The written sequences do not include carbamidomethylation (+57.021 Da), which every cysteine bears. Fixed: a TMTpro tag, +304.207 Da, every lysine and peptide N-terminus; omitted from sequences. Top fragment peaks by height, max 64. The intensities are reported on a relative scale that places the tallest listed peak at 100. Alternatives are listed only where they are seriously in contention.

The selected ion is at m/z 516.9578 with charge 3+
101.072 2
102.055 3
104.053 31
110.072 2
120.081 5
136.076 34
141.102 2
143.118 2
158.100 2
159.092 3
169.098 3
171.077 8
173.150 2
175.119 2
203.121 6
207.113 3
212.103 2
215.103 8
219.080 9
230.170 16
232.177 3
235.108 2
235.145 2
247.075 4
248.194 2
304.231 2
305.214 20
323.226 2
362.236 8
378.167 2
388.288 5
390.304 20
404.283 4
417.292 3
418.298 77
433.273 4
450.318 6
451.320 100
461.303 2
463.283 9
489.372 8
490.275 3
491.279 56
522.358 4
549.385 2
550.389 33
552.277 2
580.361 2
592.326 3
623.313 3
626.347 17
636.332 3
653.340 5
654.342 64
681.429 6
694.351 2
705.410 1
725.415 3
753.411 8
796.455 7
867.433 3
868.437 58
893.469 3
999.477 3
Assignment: GEYVDMVK
How sure: almost certain, 99%
Chemical formula: C57[13C]14H115N11[15N]4O20S; Calculated monoisotopic mass: 1547.8515 Da; Intensity explained: 67%; Bonds covered: 7 of 7; Observed mass: 1547.852 Da
Fragment annotation:
101.072 2 none
102.055 3 imm E
104.053 31 imm M
110.072 2 none
120.081 5 none
136.076 34 imm Y
141.102 2 none
143.118 2 none
158.100 2 none
159.092 3 none
169.098 3 none
171.077 8 none
173.150 2 none
175.119 2 none
203.121 6 none
207.113 3 none
212.103 2 none
215.103 8 internal VD
219.080 9 internal DM-CO
230.170 16 none
232.177 3 none
235.108 2 none
235.145 2 none
247.075 4 internal DM
248.194 2 none
304.231 2 none
305.214 20 whole tag
323.226 2 none
362.236 8 b1
378.167 2 internal YVD
388.288 5 none
390.304 20 none
404.283 4 none
417.292 3 none
418.298 77 none
433.273 4 none
450.318 6 none
451.320 100 y1
461.303 2 none
463.283 9 a2
489.372 8 none
490.275 3 none
491.279 56 b2
522.358 4 none
549.385 2 none
550.389 33 y2
552.277 2 none
580.361 2 none
592.326 3 none
623.313 3 none
626.347 17 a3
636.332 3 b3-H2O
653.340 5 none
654.342 64 b3
681.429 6 y3
694.351 2 none
705.410 1 none
725.415 3 a4
753.411 8 b4
796.455 7 y4
867.433 3 none
868.437 58 b5
893.469 3 none
999.477 3 b6

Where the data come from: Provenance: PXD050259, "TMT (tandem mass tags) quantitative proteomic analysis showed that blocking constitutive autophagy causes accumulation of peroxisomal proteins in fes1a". The biological source of the sample is Arabidopsis thaliana. The sample: material: seedlings; medium: MS solid medium. Proteolytic enzyme: trypsin. MS/MS on Q Exactive HF, fragmentation by HCD.